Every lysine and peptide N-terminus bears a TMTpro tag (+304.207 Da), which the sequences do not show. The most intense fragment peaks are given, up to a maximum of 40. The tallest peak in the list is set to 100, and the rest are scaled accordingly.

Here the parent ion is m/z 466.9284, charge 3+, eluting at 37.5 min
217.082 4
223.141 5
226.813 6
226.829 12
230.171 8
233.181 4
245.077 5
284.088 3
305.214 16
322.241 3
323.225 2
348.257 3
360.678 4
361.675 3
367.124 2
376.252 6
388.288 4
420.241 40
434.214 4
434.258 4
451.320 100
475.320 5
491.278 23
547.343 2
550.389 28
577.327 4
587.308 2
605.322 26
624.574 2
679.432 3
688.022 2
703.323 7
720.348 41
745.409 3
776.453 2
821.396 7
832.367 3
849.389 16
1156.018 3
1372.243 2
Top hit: DANDEVK (prob. 99%)
Formula: C47[13C]14H101N11[15N]4O21 | Calculated mass: 1397.7648 Da | Precursor mass error: -1.0 ppm | Matched intensity: 78% | Bonds covered: 6 of 6 | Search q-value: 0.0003 | Protein match: Ribosome-recycling factor (frr, P61302) | Species: Bdellovibrio bacteriovorus | Neutral mass: 1397.763 Da | Residues the ladder does not order: none
Explained peaks:
217.082 4 DE-28 internal
223.141 5 ?
226.813 6 ?
226.829 12 ?
230.171 8 ?
233.181 4 ?
245.077 5 DE internal
284.088 3 ?
305.214 16 intact tag
322.241 3 ?
323.225 2 ?
348.257 3 ?
360.678 4 ?
361.675 3 ?
367.124 2 ?
376.252 6 ?
388.288 4 ?
420.241 40 b1
434.214 4 ?
434.258 4 ?
451.320 100 y1
475.320 5 ?
491.278 23 b2
547.343 2 ?
550.389 28 y2
577.327 4 a3
587.308 2 b3-18
605.322 26 b3
624.574 2 ?
679.432 3 y3
688.022 2 ?
703.323 7 b4-17
720.348 41 b4
745.409 3 ?
776.453 2 y4-18
821.396 7 a5
832.367 3 b5-17
849.389 16 b5
1156.018 3 ?
1372.243 2 ?

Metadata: Sampled organism(s): Bdellovibrio bacteriovorus HD100. Experimental condition: strain: HD100 and K-12 MG1655; material: cell pellet; genotype: wild type; medium: Ca/HEPES buffer. The sample was digested using trypsin. Spectrometer: Orbitrap Fusion Lumos.